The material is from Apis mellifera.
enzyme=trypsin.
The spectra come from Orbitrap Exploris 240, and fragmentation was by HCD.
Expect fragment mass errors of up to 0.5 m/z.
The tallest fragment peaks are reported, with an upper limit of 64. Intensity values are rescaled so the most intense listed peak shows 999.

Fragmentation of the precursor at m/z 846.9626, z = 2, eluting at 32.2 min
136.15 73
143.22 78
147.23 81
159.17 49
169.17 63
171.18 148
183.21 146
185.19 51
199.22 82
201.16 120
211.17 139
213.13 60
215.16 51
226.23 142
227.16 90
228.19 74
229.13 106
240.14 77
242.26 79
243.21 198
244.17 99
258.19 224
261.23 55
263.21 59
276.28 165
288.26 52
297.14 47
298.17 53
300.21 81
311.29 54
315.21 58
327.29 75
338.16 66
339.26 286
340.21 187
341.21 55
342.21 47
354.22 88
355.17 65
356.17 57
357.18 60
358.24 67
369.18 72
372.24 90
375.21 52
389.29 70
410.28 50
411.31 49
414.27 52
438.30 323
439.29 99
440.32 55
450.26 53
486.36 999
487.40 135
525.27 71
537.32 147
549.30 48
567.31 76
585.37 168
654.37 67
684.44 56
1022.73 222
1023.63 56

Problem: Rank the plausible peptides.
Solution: VAENQEPLQVVPLEK
Match confidence: 99%
Close rivals: none close

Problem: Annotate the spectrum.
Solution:
y4: 486.36
y2-H2O: 258.19
y9: 1022.73
y5: 585.37
y2: 276.28
b2: 171.18
y4 isotope: 487.40
y3-NH3: 372.24
b3: 300.21
y1: 147.23
a2: 143.22
b5-NH3: 525.27
y3: 389.29
b6-NH3: 654.37
y9 isotope: 1023.63
y6: 684.44
b4: 414.27